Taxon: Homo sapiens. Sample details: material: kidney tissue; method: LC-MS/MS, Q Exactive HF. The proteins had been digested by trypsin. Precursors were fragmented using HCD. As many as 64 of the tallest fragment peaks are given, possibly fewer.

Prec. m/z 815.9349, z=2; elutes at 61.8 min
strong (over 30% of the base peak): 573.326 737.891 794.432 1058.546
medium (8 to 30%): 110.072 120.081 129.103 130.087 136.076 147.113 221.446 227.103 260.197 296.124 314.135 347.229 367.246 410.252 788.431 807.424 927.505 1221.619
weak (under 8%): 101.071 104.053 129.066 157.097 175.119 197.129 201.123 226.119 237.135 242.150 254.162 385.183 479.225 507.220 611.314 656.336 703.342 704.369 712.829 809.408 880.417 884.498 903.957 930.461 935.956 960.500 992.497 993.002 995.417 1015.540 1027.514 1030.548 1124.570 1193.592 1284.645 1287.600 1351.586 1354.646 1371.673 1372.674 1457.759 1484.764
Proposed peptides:
1. (carb)-LPRPPPPEMPESLK, 0.99
Modifications: carbamylation on the N-terminus
Elemental formula: C73H119N19O21S
Calculated mass: 1629.8549 Da
Matched intensity: 58%
Bond coverage: 10 of 13
Protein: Solute carrier family 25 member 3 (SLC25A3, Q00325)
Location: 342-355
Species: Homo sapiens
Observed mass: 1629.855 Da
Order taken from the database: P2-R3, P7-E8, P10-E11
Peak assignments: 147.113 [y1] | 260.197 [y2] | 347.229 [y3] | 573.326 [y5] | 704.369 [y6] | 930.461 [y8] | 1027.514 [y9] | 1124.570 [y10] | 1221.619 [y11] | 611.314 [y11 2+] | 737.891 [y13 2+] | 157.097 [b1] | 410.252 [b3] | 927.505 [b8] | 1058.546 [b9] | 1284.645 [b11] | 1371.673 [b12] | 1484.764 [b13] | 130.087 [y1-NH3] | 1457.759 [y13-NH3] | 1354.646 [b12-NH3] | 129.103 [a1] | 1030.548 [a9] | 807.424 [p-NH3 2+] | 201.123 [int. SL] | 227.103 [int. PE] | 254.162 [int. PR] | 296.124 [int. PES-H2O] | 314.135 [int. PES] | 104.053 [M immonium]